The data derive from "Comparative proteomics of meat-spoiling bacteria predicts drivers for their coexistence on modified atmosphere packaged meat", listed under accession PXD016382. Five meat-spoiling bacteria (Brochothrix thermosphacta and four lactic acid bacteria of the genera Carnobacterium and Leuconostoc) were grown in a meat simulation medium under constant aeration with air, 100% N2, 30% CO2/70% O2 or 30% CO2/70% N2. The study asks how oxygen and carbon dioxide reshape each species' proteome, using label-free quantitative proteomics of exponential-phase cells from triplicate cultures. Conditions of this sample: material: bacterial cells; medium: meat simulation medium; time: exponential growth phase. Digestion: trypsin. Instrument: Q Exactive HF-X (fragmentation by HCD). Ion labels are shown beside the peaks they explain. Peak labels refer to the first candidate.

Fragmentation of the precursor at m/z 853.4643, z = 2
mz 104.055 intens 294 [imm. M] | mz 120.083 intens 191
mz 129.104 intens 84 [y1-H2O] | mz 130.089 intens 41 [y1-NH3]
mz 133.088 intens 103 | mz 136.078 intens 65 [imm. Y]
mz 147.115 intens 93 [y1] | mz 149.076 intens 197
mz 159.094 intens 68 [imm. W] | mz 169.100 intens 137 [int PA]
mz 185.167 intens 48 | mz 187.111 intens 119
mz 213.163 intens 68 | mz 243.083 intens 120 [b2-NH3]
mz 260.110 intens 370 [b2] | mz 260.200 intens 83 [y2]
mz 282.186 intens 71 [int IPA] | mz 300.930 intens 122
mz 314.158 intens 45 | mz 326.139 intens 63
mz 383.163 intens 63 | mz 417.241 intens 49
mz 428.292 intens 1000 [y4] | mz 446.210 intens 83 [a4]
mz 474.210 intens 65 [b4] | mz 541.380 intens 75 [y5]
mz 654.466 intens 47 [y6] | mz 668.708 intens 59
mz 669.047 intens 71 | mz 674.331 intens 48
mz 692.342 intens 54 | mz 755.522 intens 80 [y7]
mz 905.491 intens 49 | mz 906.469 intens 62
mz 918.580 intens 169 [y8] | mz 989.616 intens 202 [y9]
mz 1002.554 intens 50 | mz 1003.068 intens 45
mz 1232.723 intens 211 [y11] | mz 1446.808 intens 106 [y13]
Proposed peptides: {"MQN(deam)VGWAYTLIPAIK": "confident"}
Precursor error: +13.6 ppm; Share of listed intensity explained: 70%; Cleavages seen: 10 of 14; Precursor neutral mass: 1704.914 Da; Order not shown by the fragments: M1-Q2, N3-V4, G5-W6, P12-A13